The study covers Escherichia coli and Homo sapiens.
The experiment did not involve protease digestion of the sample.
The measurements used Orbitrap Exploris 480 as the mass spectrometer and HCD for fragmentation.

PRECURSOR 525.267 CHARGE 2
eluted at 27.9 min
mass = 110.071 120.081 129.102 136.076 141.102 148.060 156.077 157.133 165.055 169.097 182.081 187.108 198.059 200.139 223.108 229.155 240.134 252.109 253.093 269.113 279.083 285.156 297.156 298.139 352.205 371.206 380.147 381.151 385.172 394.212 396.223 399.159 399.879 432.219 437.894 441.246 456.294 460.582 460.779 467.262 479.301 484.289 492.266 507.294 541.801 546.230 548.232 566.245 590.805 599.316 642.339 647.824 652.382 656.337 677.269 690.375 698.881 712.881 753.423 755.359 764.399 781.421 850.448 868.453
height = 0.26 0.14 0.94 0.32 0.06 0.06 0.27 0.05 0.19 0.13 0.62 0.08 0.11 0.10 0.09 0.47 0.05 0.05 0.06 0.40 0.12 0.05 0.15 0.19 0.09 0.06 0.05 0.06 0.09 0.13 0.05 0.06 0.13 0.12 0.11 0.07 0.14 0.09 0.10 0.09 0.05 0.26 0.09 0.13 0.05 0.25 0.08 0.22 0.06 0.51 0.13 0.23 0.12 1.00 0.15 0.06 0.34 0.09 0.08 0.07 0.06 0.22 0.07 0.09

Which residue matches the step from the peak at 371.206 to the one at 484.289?
Between the peaks lies a gap of 113.083, matching leucine or isoleucine (L/I), for which the residue mass is 113.084.

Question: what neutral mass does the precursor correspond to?
1048.519 Da, obtained as 2 × (m/z − 1.00728).

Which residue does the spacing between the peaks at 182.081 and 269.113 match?
Subtraction gives 87.032, which matches the residue mass of serine (S) (87.032).

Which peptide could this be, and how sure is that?
AKGNIPAESY, 98%

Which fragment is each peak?
mz,ion
136.08,immonium Y
182.08,y1
200.14,b2
240.13,b3-NH3
269.11,y2
285.16,internal GNI
298.14,internal PAE
371.21,b4
380.15,y3-H2O
385.17,internal PAES
396.22,internal NIPA
456.29,a5
467.26,b5-NH3
484.29,b5
548.23,y5-H2O
566.25,y5
652.38,b7
753.42,a8
764.40,b8-NH3
781.42,b8
850.45,b9-H2O
868.45,b9

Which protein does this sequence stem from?
26S proteasome non-ATPase regulatory subunit 8 (PSMD8, P48556, Homo sapiens), residues 247 to 256.

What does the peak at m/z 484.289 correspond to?
m/z 484.289 = b5; the first 5 residues (AKGNI), charge 1+.

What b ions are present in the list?
b2, b4, b5, b7, b8 and b9.